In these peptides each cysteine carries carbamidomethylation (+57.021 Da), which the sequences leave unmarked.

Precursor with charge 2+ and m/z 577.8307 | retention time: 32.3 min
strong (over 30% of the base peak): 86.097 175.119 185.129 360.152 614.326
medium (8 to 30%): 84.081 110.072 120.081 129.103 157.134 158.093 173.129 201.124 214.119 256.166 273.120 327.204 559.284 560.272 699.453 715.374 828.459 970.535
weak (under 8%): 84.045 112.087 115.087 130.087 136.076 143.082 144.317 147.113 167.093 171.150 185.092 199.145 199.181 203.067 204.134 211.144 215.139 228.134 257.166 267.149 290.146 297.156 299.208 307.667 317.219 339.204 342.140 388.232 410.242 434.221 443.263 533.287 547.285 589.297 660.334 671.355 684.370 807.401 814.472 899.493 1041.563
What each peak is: 175.119 [y1 +R], 388.232 [y4 +AAA], 614.326 [y6 +PE], 307.667 [y6²⁺], 715.374 [y7 +T], 828.459 [y8 +L], 899.493 [y9 +A], 970.535 [y10 +A], 1041.563 [y11 +A], 185.129 [b2 +IA], 256.166 [b3 +A], 327.204 [b4 +A], 158.093 [y1-NH3], 157.134 [a2], 299.208 [a4], 115.087 [int AA-CO], 143.082 [int AA], 214.119 [int AAA], 215.139 [int LT], 84.045 [imm E-H2O], 86.097 [imm L/I], 112.087 [imm R-NH3]
Assignment: IAAALTPEAAAR [99%]
Molecular formula: C50H87N15O16 | Monoisotopic mass: 1153.6455 Da | Mass error: +1.1 ppm | Explained intensity: 56% | Backbone bonds with an ion: 8 of 11 | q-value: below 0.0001 | Protein's organism: Streptomyces peucetius | Neutral mass: 1153.647 Da | Order not fixed by the main ion series: P7-E8

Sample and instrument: The sample under study is from Streptomyces peucetius subsp. caesius. Proteins were cut into peptides with trypsin. The instrument in this experiment was Q Exactive HF; ions were fragmented by HCD.